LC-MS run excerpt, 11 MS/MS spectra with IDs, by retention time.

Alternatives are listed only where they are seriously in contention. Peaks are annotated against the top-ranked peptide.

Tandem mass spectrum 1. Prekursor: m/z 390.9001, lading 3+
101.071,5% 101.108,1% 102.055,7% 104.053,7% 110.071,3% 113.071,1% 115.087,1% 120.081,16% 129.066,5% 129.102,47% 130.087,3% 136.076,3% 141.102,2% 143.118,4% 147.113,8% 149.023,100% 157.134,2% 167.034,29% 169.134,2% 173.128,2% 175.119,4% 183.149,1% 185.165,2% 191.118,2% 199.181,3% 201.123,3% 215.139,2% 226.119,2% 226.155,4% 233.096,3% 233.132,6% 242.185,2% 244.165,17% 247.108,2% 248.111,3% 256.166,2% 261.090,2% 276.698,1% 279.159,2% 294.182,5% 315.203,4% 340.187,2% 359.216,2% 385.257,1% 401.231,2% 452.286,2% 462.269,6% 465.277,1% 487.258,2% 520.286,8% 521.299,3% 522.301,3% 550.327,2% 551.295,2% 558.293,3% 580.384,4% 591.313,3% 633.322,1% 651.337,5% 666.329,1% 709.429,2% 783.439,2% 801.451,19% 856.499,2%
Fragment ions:
- y1, 147.113
- y2, 244.165
- y3, 315.203
- y4, 462.269
- y5, 591.313
- y7, 801.451
- y7++, 401.231
- y8++, 465.277
- y10++, 550.327
- b2, 129.066
- b6, 580.384
- b7, 709.429
- b8, 856.499
- y1-H2O, 129.102
- y1-NH3, 130.087
- y2-H2O, 226.155
- y7-H2O, 783.439
- a2, 101.071
- internal PLE, 340.187
- internal PLEF, 487.258
- internal PLEFA, 558.293
- imm. K, 101.108
- imm. E, 102.055
- imm. F, 120.081
Possible sequences:
1. AGLKPLEFAPK, probability 0.99
PTMs: none | Chemical formula: C56H91N13O14 | Explained intensity: 42%

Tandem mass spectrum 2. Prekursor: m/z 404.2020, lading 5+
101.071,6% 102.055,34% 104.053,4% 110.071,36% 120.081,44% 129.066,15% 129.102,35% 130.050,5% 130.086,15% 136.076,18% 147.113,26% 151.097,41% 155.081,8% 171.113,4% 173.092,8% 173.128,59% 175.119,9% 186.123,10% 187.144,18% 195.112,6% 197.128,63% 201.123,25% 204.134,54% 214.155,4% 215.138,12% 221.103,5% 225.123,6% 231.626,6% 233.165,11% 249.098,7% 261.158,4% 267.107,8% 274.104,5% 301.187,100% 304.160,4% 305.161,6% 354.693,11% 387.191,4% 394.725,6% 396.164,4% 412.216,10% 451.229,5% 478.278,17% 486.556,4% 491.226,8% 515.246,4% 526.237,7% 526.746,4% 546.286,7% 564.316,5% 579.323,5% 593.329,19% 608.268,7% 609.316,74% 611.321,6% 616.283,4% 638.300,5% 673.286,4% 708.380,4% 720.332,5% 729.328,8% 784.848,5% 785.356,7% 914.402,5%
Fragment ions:
- y1, 147.113
- y2, 204.134
- y3, 301.187
- y3++, 151.097
- b9++, 616.283
- y1-H2O, 129.102
- y1-NH3, 130.086
- y2-H2O, 186.123
- y4-H2O, 412.216
- b2-NH3, 225.123
- b4-NH3, 491.226
- b6-NH3, 785.356
- b7-NH3, 914.402
- b8-NH3++, 526.237
- b11-NH3++, 729.328
- a1, 101.071
- a2, 214.155
- internal PG, 155.081
- internal EH-H2O, 249.098
- internal EH, 267.107
- imm. E, 102.055
- imm. H, 110.071
- imm. F, 120.081
- imm. Y, 136.076
Possible sequences:
1. QIEHFFEHYKDLEPGK, probability 0.90
PTMs: none | Chemical formula: C94H133N23O27 | Explained intensity: 51%

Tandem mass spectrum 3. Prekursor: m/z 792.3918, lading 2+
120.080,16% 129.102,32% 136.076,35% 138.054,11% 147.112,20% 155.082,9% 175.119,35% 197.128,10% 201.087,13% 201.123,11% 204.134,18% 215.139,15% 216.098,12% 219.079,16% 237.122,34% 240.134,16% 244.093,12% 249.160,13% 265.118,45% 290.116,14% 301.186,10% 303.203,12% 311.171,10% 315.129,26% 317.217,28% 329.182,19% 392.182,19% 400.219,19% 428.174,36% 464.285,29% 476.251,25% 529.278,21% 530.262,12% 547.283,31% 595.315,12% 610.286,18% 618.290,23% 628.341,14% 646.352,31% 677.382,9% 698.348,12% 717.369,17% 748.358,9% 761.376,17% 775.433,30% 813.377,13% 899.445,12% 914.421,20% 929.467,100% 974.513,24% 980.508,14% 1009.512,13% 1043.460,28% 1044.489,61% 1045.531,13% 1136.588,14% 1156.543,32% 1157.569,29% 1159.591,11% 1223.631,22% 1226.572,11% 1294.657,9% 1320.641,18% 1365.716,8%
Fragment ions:
- y1, 175.119
- y8, 980.508
- y10, 1136.588
- y11, 1223.631
- y13, 1365.716
- b2, 219.079
- b3, 290.116
- b13, 1294.657
- y5-NH3, 628.341
- y14-NH3++, 748.358
- b2-CH4SO, 155.082
- imm. Y, 136.076
Possible sequences:
1. AM(+15.99)AASGVTYAEIIDR, probability 0.90
PTMs: oxidation on M2 | Chemical formula: C67H110N18O24S | Explained intensity: 15%

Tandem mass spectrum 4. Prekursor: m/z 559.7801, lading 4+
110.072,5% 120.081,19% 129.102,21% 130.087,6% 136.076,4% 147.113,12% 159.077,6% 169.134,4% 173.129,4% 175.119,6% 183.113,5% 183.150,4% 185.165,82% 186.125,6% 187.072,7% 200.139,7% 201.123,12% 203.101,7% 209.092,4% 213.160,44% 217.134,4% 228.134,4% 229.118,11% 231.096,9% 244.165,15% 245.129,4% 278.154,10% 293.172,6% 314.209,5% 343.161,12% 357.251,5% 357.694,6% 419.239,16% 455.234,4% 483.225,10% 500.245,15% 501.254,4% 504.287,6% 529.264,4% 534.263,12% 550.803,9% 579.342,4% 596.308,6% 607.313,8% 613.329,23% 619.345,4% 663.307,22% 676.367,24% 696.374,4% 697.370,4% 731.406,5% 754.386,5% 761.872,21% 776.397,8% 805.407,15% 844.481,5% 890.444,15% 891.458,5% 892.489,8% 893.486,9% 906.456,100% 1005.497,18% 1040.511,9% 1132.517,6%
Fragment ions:
- y1, 147.113
- y2, 278.154
- y5, 607.313
- y6, 754.386
- y10, 1040.511
- y14++, 761.872
- b2, 186.125
- b5, 500.245
- b6, 613.329
- b7++, 357.694
- y1-H2O, 129.102
- y1-NH3, 130.087
- b3-H2O++, 120.081
- b5-NH3, 483.225
- b6-NH3, 596.308
- b7-H2O, 696.374
- imm. H, 110.072
Possible sequences:
1. GKAENITPFTHGSAAFTDIMK, probability 0.90
PTMs: none | Chemical formula: C99H154N26O31S | Explained intensity: 24%
Further peaks fit a co-eluting peptide: LVTEGFDLPK (2+), giving b2 213.160, y2 244.165, b3 314.209, y3 357.251, y5 619.345, y6 676.367, y7 805.407, y8 906.456

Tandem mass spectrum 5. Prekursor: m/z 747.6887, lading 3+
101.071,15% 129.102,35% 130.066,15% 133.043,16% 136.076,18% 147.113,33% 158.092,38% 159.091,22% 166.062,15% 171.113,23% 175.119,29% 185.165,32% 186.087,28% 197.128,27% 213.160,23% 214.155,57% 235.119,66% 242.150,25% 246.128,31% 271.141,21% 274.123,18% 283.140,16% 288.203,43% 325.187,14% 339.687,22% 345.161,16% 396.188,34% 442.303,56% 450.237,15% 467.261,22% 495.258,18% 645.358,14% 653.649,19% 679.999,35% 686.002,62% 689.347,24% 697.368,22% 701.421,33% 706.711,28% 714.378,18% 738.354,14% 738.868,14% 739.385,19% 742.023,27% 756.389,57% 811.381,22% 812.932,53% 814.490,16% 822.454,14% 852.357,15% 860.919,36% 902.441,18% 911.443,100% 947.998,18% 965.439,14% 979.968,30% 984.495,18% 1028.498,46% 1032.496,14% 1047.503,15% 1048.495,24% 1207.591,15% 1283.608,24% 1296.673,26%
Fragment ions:
- y1, 175.119
- y5++, 339.687
- y11++, 689.347
- y13++, 811.381
- y14++, 860.919
- y15++, 911.443
- y16++, 979.968
- y16+++, 653.649
- y17++, 1028.498
- y17+++, 686.002
- b2, 186.087
- b3, 283.140
- y12-NH3++, 738.354
- y15-H2O++, 902.441
- a2, 158.092
- prec-NH3+++, 742.023
- imm. Y, 136.076
- imm. W, 159.091
Possible sequences:
1. NAPHTVEDLVGEWDRPYSR, probability 0.90
PTMs: none | Chemical formula: C98H145N29O32 | Explained intensity: 33%

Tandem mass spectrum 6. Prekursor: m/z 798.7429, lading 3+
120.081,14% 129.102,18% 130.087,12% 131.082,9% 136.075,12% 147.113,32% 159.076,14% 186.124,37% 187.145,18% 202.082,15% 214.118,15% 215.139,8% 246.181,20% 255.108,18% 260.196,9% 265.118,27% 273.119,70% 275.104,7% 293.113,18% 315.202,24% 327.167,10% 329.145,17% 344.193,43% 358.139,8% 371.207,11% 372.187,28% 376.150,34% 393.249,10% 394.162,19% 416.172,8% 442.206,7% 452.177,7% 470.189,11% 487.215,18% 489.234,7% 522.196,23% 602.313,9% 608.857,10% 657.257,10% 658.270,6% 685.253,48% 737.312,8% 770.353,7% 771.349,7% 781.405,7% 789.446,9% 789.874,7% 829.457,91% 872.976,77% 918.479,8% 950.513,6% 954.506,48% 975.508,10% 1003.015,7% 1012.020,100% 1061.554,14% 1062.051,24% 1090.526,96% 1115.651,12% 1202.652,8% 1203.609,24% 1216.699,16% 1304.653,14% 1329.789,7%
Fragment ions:
- y1, 147.113
- y2, 246.181
- y3, 393.249
- y10, 1115.651
- y11, 1216.699
- y11++, 608.857
- y12, 1329.789
- y15++, 829.457
- y16++, 872.976
- y17++, 954.506
- y18++, 1012.020
- y19++, 1061.554
- b2, 159.076
- b3, 273.119
- b4, 372.187
- b5, 487.215
- b7, 737.312
- y1-H2O, 129.102
- y1-NH3, 130.087
- y18-H2O++, 1003.015
- b3-H2O, 255.108
- b5-NH3, 470.189
- a2, 131.082
- a4, 344.193
- internal NV-CO, 186.124
- internal IT-CO, 187.145
- internal SN, 202.082
- internal NV, 214.118
- internal IT, 215.139
- internal NVD, 329.145
- imm. F, 120.081
- imm. Y, 136.075
- y19++ 13C, 1062.051
Possible sequences:
1. ASNVDYSPC(+57.02)AITPRPSTIAFVK, probability 0.99
PTMs: carbamidomethylation on C9 | Chemical formula: C106H168N28O33S | Explained intensity: 63%

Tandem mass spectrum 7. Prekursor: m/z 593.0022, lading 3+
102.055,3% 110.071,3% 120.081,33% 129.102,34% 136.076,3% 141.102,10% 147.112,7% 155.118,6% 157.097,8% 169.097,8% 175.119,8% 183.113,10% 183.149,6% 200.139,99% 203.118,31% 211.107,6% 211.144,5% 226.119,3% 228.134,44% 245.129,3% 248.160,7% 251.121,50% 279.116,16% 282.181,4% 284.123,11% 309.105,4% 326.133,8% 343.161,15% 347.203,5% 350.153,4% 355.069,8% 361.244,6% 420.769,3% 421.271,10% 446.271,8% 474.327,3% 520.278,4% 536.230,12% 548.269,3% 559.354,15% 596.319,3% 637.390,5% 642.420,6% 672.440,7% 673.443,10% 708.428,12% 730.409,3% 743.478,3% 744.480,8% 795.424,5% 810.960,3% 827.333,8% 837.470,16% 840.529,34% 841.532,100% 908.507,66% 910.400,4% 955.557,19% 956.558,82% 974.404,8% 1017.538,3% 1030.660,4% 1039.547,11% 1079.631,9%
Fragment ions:
- y1, 147.112
- y2, 248.160
- y3, 361.244
- y6, 642.420
- y9, 1030.660
- y14++, 810.960
- b2, 157.097
- a2, 129.102
- imm. E, 102.055
- imm. F, 120.081
Possible sequences:
1. GVEM(+15.99)QSVFLKPLAITK, probability 0.90
PTMs: oxidation on M4 | Chemical formula: C81H137N19O23S | Explained intensity: 12%
Further peaks fit a co-eluting peptide: NIDPAILVTAR (2+), giving y1 175.119, b2 228.134, b3 343.161, y3 347.203, y4 446.271, y5 559.354, y6 672.440, y7 743.478, y8 840.529, y9 955.557

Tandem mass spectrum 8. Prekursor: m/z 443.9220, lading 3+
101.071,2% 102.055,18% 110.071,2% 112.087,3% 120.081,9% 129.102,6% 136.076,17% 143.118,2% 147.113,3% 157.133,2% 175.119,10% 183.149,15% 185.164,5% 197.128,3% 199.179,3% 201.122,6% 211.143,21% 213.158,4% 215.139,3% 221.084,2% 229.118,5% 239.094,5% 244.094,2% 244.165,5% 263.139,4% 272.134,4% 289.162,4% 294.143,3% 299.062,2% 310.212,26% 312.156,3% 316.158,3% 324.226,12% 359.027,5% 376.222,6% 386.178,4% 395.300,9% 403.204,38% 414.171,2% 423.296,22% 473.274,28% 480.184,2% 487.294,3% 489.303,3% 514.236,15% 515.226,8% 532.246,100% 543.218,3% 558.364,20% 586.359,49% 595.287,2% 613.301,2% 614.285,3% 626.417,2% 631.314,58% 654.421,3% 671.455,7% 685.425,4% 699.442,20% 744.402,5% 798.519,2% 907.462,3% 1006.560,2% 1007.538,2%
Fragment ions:
- y1, 175.119
- y2, 289.162
- y3, 403.204
- y4, 532.246
- y5, 631.314
- y5++, 316.158
- y6, 744.402
- y7, 907.462
- b2, 211.143
- b3, 324.226
- b4, 423.296
- b5, 586.359
- b6, 699.442
- y2-NH3, 272.134
- y3-NH3, 386.178
- y4-H2O, 514.236
- y5-H2O, 613.301
- y5-NH3, 614.285
- a2, 183.149
- a4, 395.300
- a5, 558.364
- internal IV-CO, 185.164
- internal VE-CO, 201.122
- internal IV, 213.158
- internal VE, 229.118
- internal EN, 244.094
- internal VY, 263.139
- internal PIV, 310.212
- internal IVY, 376.222
- internal PIVY, 473.274
- internal IVYI, 489.303
- internal PIVYIV, 685.425
- imm. E, 102.055
- imm. R-NH3, 112.087
- imm. Y, 136.076
Possible sequences:
1. LPIVYIVENNR, probability 0.99
PTMs: none | Chemical formula: C61H100N16O17 | Explained intensity: 85%

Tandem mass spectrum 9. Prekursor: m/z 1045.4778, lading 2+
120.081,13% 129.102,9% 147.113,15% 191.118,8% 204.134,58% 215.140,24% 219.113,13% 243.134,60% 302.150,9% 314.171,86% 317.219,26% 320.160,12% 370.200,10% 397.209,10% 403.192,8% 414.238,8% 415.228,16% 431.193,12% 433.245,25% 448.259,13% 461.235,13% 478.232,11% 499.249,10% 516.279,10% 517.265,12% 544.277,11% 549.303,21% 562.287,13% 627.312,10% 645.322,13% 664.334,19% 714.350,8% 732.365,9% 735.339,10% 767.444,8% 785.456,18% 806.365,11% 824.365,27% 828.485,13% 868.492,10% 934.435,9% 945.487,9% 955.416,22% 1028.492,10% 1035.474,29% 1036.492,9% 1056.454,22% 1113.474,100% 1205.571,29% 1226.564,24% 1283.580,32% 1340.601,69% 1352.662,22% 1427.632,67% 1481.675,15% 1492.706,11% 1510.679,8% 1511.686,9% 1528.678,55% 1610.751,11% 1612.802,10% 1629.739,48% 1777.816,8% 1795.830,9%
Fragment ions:
- y1, 147.113
- y2, 204.134
- y3, 317.219
- y4, 448.259
- y5, 549.303
- y6, 664.334
- y7, 824.365
- y9, 1056.454
- y10, 1113.474
- y11, 1226.564
- y12, 1283.580
- y13, 1340.601
- y14, 1427.632
- y15, 1528.678
- y16, 1629.739
- b2, 243.134
- b3, 314.171
- b4, 461.235
- b5, 562.287
- y1-H2O, 129.102
- y15-H2O, 1510.679
- b5-H2O, 544.277
- b6-H2O, 645.322
- a2, 215.140
- a4, 433.245
- internal AF-CO, 191.118
- internal AF, 219.113
- internal AFT-H2O, 302.150
- internal AFT, 320.160
- imm. F, 120.081
- y15-H2O 13C, 1511.686
Possible sequences:
1. LEAFTTSGGLGTMC(+57.02)DTMLGK, probability 0.99
PTMs: carbamidomethylation on C14 | Chemical formula: C87H144N22O31S3 | Explained intensity: 69%

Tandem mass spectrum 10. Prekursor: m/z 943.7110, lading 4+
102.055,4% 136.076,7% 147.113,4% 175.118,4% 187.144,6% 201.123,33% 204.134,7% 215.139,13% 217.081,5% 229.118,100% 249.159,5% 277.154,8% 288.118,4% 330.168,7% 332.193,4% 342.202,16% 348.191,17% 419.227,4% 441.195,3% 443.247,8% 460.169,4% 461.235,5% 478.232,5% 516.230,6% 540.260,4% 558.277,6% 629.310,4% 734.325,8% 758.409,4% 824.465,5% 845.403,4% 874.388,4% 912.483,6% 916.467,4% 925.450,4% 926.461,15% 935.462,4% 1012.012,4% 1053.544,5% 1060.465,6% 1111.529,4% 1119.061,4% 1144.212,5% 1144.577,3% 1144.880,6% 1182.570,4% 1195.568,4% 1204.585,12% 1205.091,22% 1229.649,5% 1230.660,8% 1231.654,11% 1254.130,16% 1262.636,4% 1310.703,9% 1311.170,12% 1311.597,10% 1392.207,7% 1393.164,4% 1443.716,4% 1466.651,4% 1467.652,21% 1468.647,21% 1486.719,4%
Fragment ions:
- y1, 147.113
- y2, 204.134
- y3, 332.193
- y4, 461.235
- y7, 824.465
- y17++, 1012.012
- y21++, 1204.585
- y22++, 1254.130
- y24++, 1392.207
- y31+++, 1144.212
- b2, 229.118
- b3, 342.202
- b4, 443.247
- b5, 558.277
- b6, 629.310
- a2, 201.123
- internal IT-CO, 187.144
- internal IT, 215.139
- internal TD, 217.081
- internal YI-CO, 249.159
- internal YI, 277.154
- internal TDA, 288.118
- internal ITD, 330.168
- imm. E, 102.055
- imm. Y, 136.076
- y21++ 13C, 1205.091
Possible sequences:
1. VEITDAGDSTYIVGDNVDRIELEDVNDHLIEQGK, probability 0.90
PTMs: none | Chemical formula: C160H255N43O62 | Explained intensity: 56%

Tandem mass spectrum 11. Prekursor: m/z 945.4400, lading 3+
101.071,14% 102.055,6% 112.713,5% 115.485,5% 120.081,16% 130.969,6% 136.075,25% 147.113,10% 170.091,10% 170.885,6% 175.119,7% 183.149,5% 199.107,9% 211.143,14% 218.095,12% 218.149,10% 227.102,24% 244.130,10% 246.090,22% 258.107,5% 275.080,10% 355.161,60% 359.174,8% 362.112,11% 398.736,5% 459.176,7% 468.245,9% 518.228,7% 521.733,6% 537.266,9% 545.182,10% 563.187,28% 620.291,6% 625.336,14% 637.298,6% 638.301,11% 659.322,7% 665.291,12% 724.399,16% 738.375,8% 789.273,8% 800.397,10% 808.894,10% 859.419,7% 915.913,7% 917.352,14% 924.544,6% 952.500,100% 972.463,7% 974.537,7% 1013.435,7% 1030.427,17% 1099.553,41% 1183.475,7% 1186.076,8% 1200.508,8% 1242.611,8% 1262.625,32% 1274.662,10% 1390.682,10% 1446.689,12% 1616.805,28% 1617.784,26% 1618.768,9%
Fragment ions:
- y1, 147.113
- y5, 625.336
- y6, 724.399
- y8, 952.500
- y9, 1099.553
- y10, 1262.625
- y11, 1390.682
- y13, 1616.805
- y13++, 808.894
- y14++, 859.419
- b2, 275.080
- b3, 362.112
- b5, 563.187
- b7, 789.273
- b8, 917.352
- b9, 1030.427
- y8-NH3++, 468.245
- b5-H2O, 545.182
- b11-H2O, 1200.508
- internal TP, 199.107
- internal PE, 227.102
- internal EQ, 258.107
- internal PEQ, 355.161
- internal PMVSML, 659.322
- internal PEQYF, 665.291
- imm. Q, 101.071
- imm. E, 102.055
- imm. F, 120.081
- imm. Y, 136.075
Possible sequences:
1. C(+57.02)NSSNPEQLSTPEQYFPMVSMLFK, probability 0.90
PTMs: carbamidomethylation on C1 | Chemical formula: C124H188N30O40S3 | Explained intensity: 64%

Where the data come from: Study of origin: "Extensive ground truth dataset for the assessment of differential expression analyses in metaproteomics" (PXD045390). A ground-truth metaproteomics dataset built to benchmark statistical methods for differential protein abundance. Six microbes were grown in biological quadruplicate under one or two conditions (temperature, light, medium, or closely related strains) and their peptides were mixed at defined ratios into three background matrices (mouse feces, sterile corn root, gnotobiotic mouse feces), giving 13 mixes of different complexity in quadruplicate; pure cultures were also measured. FASP (pure cultures, matrix 1) or S-Trap (matrices 2, 3) lysis and tryptic digestion, C18 desalting; peptides mixed at defined ratios; 1 µg on 75 cm C18 nanoLC, 140 min gradient, Orbitrap Exploris 480 DDA top15. The protease here was trypsin. How were the spectra acquired? On Orbitrap Exploris 480, using HCD.